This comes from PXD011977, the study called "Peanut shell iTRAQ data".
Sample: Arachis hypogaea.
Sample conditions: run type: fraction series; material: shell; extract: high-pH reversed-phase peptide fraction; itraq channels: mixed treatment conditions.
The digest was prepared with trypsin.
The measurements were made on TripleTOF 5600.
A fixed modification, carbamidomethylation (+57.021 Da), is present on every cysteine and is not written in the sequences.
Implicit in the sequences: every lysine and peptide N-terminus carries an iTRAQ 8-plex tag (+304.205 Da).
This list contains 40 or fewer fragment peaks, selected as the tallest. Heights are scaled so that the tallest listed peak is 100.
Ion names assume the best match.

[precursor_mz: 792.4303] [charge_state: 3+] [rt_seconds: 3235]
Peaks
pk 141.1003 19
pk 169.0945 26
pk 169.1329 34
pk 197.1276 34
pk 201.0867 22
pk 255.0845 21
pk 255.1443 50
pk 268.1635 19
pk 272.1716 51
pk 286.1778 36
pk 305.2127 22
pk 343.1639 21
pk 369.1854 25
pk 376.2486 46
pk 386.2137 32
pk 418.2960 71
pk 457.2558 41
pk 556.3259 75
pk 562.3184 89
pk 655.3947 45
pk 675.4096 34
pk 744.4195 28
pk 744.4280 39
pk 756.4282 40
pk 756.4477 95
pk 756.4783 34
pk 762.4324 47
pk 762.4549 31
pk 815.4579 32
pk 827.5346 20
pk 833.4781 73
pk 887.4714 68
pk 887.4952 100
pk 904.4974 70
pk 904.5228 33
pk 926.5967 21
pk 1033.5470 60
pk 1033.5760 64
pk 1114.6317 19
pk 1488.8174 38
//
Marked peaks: 272.1716 [y2], 386.2137 [y3], 457.2558 [y4], 556.3259 [y5], 655.3947 [y6], 756.4282 [y7], 887.4714 [y8], 376.2486 [b1], 562.3184 [b3], 675.4096 [b4], 762.4324 [b5], 833.4781 [b6], 904.4974 [b7], 1033.5470 [b8], 255.1443 [y2-NH3], 369.1854 [y3-NH3], 744.4195 [b5-H2O], 815.4579 [b6-H2O], 201.0867 [int. AE], 343.1639 [int. LDN], 305.2127 [cleaved tag]
Candidates, best first:
* AGELSAAELDNLMTVVANPR [very high]
Elemental formula: C94[13C]7H171N28[15N]O34S | Precursor error: +9.3 ppm | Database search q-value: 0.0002